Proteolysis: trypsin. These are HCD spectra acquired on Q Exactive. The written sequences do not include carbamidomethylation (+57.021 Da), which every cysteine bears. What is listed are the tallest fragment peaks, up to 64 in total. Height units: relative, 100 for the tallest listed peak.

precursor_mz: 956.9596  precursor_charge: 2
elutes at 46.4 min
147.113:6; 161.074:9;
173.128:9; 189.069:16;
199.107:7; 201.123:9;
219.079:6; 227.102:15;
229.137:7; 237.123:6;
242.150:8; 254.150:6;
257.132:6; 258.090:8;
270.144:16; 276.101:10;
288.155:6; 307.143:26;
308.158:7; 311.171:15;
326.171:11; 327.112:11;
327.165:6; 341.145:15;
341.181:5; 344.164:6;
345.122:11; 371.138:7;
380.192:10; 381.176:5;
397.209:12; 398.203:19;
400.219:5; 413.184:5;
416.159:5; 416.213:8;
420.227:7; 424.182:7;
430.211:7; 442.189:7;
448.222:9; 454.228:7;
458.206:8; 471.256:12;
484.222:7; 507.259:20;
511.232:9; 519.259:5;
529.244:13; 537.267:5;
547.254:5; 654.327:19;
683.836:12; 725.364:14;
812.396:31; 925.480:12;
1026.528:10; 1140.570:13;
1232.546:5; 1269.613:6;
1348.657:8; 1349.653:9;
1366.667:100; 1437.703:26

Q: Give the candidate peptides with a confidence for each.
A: GMSSLAPENTLSAFSLCK (near certain, 99%)

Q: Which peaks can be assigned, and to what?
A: y1 at 147.113 | y2 at 307.143 | y3 at 420.227 | y4 at 507.259 | y5 at 654.327 | y6 at 725.364 | y7 at 812.396 | y8 at 925.480 | y9 at 1026.528 | y10 at 1140.570 | y11 at 1269.613 | y12 at 1366.667 | y12²⁺ at 683.836 | y13 at 1437.703 | b2 at 189.069 | b3 at 276.101 | b6 at 547.254 | y12-H2O at 1348.657 | b3-H2O at 258.090 | b4-H2O at 345.122 | b5-H2O at 458.206 | b6-H2O at 529.244 | a2 at 161.074 | a6 at 519.259 | int(SL-CO) at 173.128 | int(PE-CO) at 199.107 | int(SL) at 201.123 | int(MS) at 219.079 | int(PE) at 227.102 | int(SSL-H2O) at 270.144 | int(SSL) at 288.155 | int(PEN) at 341.145 | int(NTLS) at 416.213 | y12-H2O M+1 at 1349.653